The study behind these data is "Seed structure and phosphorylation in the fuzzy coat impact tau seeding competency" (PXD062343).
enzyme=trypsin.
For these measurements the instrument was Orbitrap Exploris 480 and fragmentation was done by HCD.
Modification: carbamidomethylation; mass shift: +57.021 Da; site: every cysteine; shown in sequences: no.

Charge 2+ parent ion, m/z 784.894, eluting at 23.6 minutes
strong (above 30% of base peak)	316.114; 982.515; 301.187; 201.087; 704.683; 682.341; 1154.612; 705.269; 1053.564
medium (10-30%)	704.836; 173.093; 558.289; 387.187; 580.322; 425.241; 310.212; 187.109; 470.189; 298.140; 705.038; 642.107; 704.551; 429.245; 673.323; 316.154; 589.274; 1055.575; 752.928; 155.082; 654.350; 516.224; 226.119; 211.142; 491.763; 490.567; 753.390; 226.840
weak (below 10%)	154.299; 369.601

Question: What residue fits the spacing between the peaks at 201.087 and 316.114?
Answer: Taking the difference yields 115.027, in agreement with aspartate (D), residue mass 115.027.

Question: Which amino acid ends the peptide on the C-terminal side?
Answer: Residue: lysine (K).

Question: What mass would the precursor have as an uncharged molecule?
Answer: Using (m/z − 1.00728) × 2, the mass is 1567.773 Da.

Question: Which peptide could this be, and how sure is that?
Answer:
  AEDVTAPLVDEGAPGK | 0.99

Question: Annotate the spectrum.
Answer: 155.08 = int. PG, 173.09 = a2, 187.11 = y2-NH3, 201.09 = b2, 211.14 = int. PL, 226.12 = int. GAP, 301.19 = y3, 310.21 = int. PLV, 316.11 = b3, 387.19 = int. DVTA, 425.24 = int. PLVD, 429.25 = y5, 491.76 = y10(2+), 516.22 = b5, 558.29 = y6, 673.32 = y7, 982.52 = y10, 1053.56 = y11, 1154.61 = y12